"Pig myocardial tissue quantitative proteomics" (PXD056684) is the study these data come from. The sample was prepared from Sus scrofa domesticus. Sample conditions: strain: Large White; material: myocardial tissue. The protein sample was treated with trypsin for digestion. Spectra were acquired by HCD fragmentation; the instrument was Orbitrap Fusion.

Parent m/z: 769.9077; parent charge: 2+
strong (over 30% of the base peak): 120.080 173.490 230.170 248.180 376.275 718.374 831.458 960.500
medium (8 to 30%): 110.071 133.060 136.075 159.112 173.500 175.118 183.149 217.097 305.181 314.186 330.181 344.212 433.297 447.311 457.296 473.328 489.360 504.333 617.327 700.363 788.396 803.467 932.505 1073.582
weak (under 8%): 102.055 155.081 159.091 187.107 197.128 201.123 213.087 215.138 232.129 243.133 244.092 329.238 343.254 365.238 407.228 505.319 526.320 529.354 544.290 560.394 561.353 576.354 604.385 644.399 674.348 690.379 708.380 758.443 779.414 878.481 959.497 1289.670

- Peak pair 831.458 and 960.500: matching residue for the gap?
  Measured gap 129.042 versus residue mass 129.043: a match to glutamate (E).

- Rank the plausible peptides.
  [TMT6plex]-NLC[Carbamidomethyl]TLELFSVN
Reliability: 0.99

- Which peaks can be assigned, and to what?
    960.500 b6
  230.170 tag ion
  120.080 immonium F
  718.374 b4
  831.458 b5
  1073.582 b7
  617.327 b3
  133.060 y1
  700.363 b4-H2O
  457.296 b2
  344.212 b1
  932.505 a6
  803.467 a5
  102.055 immonium E
  690.379 a4
  232.129 y2
  1289.670 b9-H2O

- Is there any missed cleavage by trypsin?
  No.